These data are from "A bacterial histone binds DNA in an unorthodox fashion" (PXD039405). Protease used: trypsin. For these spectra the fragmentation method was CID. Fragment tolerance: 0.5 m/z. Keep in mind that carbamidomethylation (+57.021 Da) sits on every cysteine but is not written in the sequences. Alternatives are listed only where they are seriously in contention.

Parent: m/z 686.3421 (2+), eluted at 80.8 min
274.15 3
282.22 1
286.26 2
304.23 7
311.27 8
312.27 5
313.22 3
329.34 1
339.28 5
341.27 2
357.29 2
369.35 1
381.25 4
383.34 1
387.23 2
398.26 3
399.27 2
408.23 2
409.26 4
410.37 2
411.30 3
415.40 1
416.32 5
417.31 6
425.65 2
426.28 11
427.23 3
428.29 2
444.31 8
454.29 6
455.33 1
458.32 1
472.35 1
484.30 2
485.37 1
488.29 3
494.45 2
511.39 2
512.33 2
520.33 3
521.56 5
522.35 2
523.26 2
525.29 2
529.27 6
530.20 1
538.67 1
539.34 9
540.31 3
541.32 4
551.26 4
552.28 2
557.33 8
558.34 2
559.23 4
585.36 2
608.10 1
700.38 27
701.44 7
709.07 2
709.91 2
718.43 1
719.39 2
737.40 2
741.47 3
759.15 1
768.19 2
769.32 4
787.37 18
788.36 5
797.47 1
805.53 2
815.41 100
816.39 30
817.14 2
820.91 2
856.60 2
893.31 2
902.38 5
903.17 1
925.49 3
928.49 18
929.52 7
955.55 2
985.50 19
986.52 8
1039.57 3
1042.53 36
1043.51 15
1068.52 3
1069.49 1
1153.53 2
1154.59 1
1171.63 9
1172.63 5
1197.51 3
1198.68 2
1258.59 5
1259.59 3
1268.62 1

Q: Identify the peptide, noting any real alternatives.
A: ISEGGIDDPALER 99%

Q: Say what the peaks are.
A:
  815.41 y7
  1042.53 y10
  816.39 y7 isotope
  700.38 y6
  985.50 y9
  787.37 b8
  928.49 y8
  1043.51 y10 isotope
  426.28 b5-H2O
  1171.63 y11
  539.34 b6-H2O
  444.31 b5
  557.33 b6
  986.52 y9 isotope
  304.23 y2
  929.52 y8 isotope
  701.44 y6 isotope
  417.31 y3
  529.27 a6
  1258.59 y12
  416.32 a5
  1172.63 y11 isotope
  788.36 b8 isotope
  769.32 b8-H2O
  1068.52 b11
  1259.59 y12 isotope
  1197.51 b12
  540.31 b6-H2O isotope
  488.29 y4
  558.34 b6 isotope
  1198.68 b12 isotope
  1069.49 b11 isotope

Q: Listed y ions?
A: y2, y3, y4, y6, y7, y8, y9, y10, y11 and y12.

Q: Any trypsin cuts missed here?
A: No site was missed.

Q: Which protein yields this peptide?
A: Resolvase (B9G79_09400, A0A1Z3N8G2, Bdellovibrio bacteriovorus), residues 362 to 374.